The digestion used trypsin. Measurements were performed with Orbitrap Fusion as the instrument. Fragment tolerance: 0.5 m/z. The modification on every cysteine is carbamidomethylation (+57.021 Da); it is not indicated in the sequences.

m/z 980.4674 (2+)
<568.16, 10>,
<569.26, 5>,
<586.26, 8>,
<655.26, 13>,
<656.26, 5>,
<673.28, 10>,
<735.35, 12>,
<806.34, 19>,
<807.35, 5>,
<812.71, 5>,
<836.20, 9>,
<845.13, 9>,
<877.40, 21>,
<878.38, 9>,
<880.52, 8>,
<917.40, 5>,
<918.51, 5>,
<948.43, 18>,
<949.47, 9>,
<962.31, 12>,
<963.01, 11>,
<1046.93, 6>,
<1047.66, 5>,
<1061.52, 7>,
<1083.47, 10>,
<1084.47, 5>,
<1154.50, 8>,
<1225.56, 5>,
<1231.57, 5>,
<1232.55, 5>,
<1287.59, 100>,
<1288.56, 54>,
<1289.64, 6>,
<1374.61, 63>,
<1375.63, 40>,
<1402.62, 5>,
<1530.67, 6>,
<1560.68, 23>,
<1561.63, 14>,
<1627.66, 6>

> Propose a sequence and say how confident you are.
EAAQWSPELAAACEIWK
Chance of being right: 99%

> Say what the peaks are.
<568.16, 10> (b5-H2O),
<569.26, 5> (unknown),
<586.26, 8> (b5),
<655.26, 13> (b6-H2O),
<656.26, 5> (unknown),
<673.28, 10> (b6),
<735.35, 12> (y5),
<806.34, 19> (y6),
<807.35, 5> (y6+i),
<812.71, 5> (unknown),
<836.20, 9> (unknown),
<845.13, 9> (y14(2+)),
<877.40, 21> (y7),
<878.38, 9> (y7+i),
<880.52, 8> (y15(2+)),
<917.40, 5> (unknown),
<918.51, 5> (unknown),
<948.43, 18> (y8),
<949.47, 9> (y8+i),
<962.31, 12> (unknown),
<963.01, 11> (unknown),
<1046.93, 6> (unknown),
<1047.66, 5> (unknown),
<1061.52, 7> (y9),
<1083.47, 10> (b10),
<1084.47, 5> (b10+i),
<1154.50, 8> (b11),
<1225.56, 5> (b12),
<1231.57, 5> (unknown),
<1232.55, 5> (unknown),
<1287.59, 100> (y11),
<1288.56, 54> (y11+i),
<1289.64, 6> (unknown),
<1374.61, 63> (y12),
<1375.63, 40> (y12+i),
<1402.62, 5> (unknown),
<1530.67, 6> (unknown),
<1560.68, 23> (y13),
<1561.63, 14> (y13+i),
<1627.66, 6> (b15)

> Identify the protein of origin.
Ribulose bisphosphate carboxylase large chain (rbcL, A0A097A054), residues 447 to 463 (shared; other genes: 4).

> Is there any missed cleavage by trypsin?
None.

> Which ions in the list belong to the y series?
y5, y6, y7, y8, y9, y11, y12, y13, y14 and y15.

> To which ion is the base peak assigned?
m/z 1287.59 is assigned as y11, that is, the last 11 residues (PELAAACEIWK), charge 1+.